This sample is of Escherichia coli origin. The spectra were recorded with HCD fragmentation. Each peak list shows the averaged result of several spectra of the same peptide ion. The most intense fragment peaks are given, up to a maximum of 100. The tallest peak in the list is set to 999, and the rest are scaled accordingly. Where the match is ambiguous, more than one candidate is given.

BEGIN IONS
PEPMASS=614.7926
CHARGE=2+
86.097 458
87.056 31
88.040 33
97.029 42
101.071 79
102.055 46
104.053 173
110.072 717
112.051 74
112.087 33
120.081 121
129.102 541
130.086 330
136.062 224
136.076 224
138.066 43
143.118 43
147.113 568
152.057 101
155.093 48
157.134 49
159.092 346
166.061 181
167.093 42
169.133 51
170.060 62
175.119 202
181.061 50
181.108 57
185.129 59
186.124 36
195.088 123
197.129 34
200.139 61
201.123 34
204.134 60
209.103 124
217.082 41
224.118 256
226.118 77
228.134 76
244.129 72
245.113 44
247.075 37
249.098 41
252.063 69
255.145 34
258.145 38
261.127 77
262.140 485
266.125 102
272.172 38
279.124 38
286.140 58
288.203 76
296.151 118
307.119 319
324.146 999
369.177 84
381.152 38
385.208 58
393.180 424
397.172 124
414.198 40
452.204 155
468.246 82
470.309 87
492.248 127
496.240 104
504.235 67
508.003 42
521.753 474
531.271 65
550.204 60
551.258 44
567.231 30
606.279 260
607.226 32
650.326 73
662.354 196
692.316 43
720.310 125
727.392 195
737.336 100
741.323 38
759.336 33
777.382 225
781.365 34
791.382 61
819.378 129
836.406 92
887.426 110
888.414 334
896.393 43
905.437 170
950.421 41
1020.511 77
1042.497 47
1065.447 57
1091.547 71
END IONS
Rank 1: WHQN[Deamidated]GLVMDK
Probability: 99%
PTMs: deamidation on N4
Monoisotopic mass: 1227.5706 Da
Bonds covered: 8 of 9
From protein: Aminopeptidase N (pepN, P04825)
Position in protein: 739-748
Organism: Escherichia coli
Order not fixed by the main ion series: G5-L6
What each peak is: immonium L/I (86.097); immonium D (88.040); immonium Q (101.071); immonium M (104.053); immonium H (110.072); y1-H2O (129.102); y1-NH3 (130.086); y1 (147.113); immonium W (159.092); y2-H2O (244.129); y2-NH3 (245.113); internal-MD (247.075); y2 (262.140); internal-HQ (266.125); internal-N[Deamidated]GL (286.140); a2 (296.151); b2 (324.146); internal-HQN[Deamidated] (381.152); internal-N[Deamidated]GLV (385.208); y3 (393.180); internal-QN[Deamidated]GL (414.198); b3 (452.204); y4 (492.248); y9(2+) (521.753); b4-NH3 (550.204); b4 (567.231); prec-NH3(2+) (606.279); b5-NH3 (607.226); y6 (662.354); b6-NH3 (720.310); b6 (737.336); y7 (777.382); b7-NH3 (819.378); b7 (836.406); y8-H2O (887.426); y8-NH3 (888.414); y8 (905.437); b8-NH3 (950.421); y9 (1042.497); b9-NH3 (1065.447)